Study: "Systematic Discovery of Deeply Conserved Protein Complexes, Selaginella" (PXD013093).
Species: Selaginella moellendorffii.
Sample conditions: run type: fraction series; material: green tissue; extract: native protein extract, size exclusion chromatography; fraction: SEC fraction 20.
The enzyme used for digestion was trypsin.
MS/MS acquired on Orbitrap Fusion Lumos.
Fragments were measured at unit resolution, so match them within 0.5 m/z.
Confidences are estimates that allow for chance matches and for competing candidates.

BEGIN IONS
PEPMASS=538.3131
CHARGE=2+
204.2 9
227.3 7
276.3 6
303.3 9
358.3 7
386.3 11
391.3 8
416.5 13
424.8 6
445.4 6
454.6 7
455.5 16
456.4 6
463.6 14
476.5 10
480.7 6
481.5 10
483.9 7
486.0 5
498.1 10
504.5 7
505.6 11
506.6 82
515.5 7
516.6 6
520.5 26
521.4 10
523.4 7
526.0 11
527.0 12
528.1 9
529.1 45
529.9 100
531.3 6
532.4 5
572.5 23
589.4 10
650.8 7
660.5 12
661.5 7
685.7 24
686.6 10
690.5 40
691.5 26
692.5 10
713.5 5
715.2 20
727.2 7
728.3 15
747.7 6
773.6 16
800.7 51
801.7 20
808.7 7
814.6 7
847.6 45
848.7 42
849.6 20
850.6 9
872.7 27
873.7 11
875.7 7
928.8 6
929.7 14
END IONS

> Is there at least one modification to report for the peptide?
Yes, the peptide is modified: oxidation on M1.

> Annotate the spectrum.
204.2: y2
276.3: b2
303.3: y3
391.3: b3
416.5: y4
476.5: a4
504.5: b4
515.5: y5
529.1: prec-18^2
572.5: y6
660.5: b6
685.7: y7
686.6: y7 13C
773.6: b7
800.7: y8
801.7: y8 13C
872.7: b8
873.7: b8 13C
928.8: y9
929.7: b9

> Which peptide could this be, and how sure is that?
M[Oxidation]KDLGVLVGK
Conf.: firm

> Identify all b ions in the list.
b2, b3, b4, b6, b7, b8 and b9.